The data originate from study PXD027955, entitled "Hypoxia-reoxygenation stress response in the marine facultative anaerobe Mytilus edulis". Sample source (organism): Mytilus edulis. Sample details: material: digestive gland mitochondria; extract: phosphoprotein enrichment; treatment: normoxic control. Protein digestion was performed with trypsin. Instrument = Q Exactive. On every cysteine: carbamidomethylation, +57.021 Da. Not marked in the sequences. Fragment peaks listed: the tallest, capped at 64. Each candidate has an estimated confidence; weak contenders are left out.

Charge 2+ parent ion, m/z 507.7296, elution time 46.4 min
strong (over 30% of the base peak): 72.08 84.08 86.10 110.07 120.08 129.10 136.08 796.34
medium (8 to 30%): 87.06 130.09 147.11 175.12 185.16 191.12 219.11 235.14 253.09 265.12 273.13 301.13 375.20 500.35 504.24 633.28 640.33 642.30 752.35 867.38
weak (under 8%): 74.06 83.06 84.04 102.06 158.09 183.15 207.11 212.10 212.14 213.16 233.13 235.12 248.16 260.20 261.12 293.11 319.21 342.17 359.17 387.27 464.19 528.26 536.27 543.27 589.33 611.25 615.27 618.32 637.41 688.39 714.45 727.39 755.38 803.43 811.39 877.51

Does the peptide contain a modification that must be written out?
No.

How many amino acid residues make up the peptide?
It contains 8 residues.

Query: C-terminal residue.
R, that is, arginine.

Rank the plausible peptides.
FAYEEAER
Match confidence: very high, 99%

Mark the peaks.
imm(E-H2O) 84.04, imm(E) 102.06, imm(F) 120.08, imm(Y) 136.08, y1-NH3 158.09, y1 175.12, a2 191.12, b2 219.11, y3 375.20, y4 504.24, y5-H2O 615.27, y5 633.28, y6 796.34, y7 867.38
Likely interfering peptide: HYINNILK (2+), giving y1 147.11, y2 260.20, b2 301.13, b4 528.26, b5 642.30, y6 714.45, b6 755.38, y7 877.51